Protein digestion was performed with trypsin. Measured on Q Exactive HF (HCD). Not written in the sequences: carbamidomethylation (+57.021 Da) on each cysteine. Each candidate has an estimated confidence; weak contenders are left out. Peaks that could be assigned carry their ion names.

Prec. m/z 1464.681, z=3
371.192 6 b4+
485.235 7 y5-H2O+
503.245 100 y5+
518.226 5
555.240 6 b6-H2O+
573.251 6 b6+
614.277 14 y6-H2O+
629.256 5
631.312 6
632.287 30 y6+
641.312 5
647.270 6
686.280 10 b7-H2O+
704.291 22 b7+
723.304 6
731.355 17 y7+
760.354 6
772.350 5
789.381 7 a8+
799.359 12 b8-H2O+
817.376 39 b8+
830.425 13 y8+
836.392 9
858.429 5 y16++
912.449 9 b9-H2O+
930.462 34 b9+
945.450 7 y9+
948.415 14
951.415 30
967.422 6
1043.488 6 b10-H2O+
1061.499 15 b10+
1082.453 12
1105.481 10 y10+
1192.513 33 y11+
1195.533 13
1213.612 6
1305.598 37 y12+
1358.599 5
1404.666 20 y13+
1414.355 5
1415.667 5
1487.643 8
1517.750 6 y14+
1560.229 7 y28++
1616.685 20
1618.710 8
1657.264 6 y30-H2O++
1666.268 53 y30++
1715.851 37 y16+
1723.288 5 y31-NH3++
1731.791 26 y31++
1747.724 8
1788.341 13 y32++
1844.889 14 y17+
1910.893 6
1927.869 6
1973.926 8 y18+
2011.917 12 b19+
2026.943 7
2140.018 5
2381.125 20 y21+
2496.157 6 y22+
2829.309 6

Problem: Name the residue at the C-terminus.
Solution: Lysine [K].

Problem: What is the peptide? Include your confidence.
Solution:
  GIEASDMLLMPDSNTAHIDPFYEEPTLVLSCDVVEPSDGK 99%

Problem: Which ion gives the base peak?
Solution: The peak at m/z 503.245 comes from y5+, that is, the last 5 residues (PSDGK), charge 1+.